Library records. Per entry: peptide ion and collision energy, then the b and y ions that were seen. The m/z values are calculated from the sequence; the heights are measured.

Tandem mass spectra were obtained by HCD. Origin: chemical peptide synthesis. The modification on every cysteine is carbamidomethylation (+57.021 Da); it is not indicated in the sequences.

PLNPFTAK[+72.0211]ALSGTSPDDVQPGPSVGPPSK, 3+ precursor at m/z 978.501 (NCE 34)
147.113 9 y1
211.144 8 b2
325.187 22 b3
331.198 5 y3
384.716 4 y8(2+)
422.240 3 b4
428.250 29 y4
461.753 7 y10(2+)
471.258 7 b8(2+)
485.272 43 y5
506.777 3 b9(2+)
563.319 2 b10(2+)
569.308 5 b5
584.340 7 y6
670.356 5 b6
671.372 3 y7
738.870 3 y15(2+)
741.393 5 b7
768.425 16 y8
825.446 16 y9
922.499 100 y10
941.509 6 b8
961.479 3 y20(2+)
1012.546 12 b9
1050.558 3 y11
1125.630 6 b10
1149.626 3 y12
1264.653 6 y13
1476.733 11 y15
1563.765 2 y16

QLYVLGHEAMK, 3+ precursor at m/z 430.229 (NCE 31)
147.113 64 y1
242.150 10 b2
278.153 15 y2
308.150 56 y5(2+)
336.660 46 y6(2+)
349.190 22 y3
393.202 100 y7(2+)
405.213 7 b3
406.227 1 b7(2+)
442.737 40 y8(2+)
470.748 1 b8(2+)
478.233 28 y4
504.282 1 b4
506.267 1 b9(2+)
524.268 18 y9(2+)
571.787 7 b10(2+)
615.292 18 y5
672.313 86 y6
785.397 71 y7
811.446 1 b7
884.466 12 y8
1047.529 1 y9

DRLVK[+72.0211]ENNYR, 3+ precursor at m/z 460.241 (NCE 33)
175.119 58 y1
272.135 53 b2
338.182 37 y2
342.706 3 b5(2+)
385.219 57 b3
448.217 3 y6(2+)
452.225 50 y3
484.288 100 b4
566.268 80 y4
684.404 37 b5
695.311 80 y5
813.446 15 b6
895.427 18 y6
927.489 3 b7

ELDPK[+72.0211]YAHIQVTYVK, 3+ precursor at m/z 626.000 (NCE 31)
147.113 100 y1
243.134 28 b2
246.181 32 y2
358.161 10 b3
409.245 26 y3
425.755 2 y7(2+)
445.219 19 b7(2+)
455.214 9 b4
494.285 9 y8(2+)
510.292 31 y4
529.803 7 y9(2+)
611.335 19 y10(2+)
655.330 2 b5
683.854 4 b11(2+)
711.393 13 y11(2+)
737.419 32 y6
759.919 58 y12(2+)
815.909 2 b13(2+)
817.433 55 y13(2+)
850.503 1 y7
987.562 11 y8
1026.489 1 b8
1058.599 22 y9
1139.573 3 b9
1221.663 7 y10

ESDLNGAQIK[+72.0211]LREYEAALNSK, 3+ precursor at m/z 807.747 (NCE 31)
147.113 58 y1
217.082 21 b2
234.145 60 y2
332.109 50 b3
348.188 48 y3
445.193 12 b4
448.230 19 y8(2+)
461.272 23 y4
532.309 68 y5
559.236 3 b5
590.801 8 y10(2+)
603.346 14 y6
647.344 35 y11(2+)
687.294 10 b7
699.373 3 b12(2+)
732.389 8 y7
747.402 37 y12(2+)
803.944 38 y13(2+)
815.353 4 b8
867.973 65 y14(2+)
895.452 6 y8
903.491 54 y15(2+)
932.002 95 y16(2+)
989.024 100 y17(2+)
1024.495 12 y9
1045.566 3 y18(2+)
1094.548 7 b19(2+)
1103.079 3 y19(2+)
1128.553 9 b10
1146.595 5 y20(2+)
1293.680 1 y11
1493.796 3 y12
1606.880 2 y13

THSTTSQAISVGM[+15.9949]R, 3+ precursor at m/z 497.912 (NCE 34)
175.119 47 y1
239.114 30 b2
322.154 7 y2
326.146 11 b3
372.170 8 b7(2+)
379.176 39 y3
407.688 7 b8(2+)
427.194 9 b4
478.244 25 y4
528.241 18 b5
565.276 100 y5
615.273 10 b6
659.309 8 b13(2+)
678.360 21 y6
743.332 26 b7
749.397 12 y7
814.369 53 b8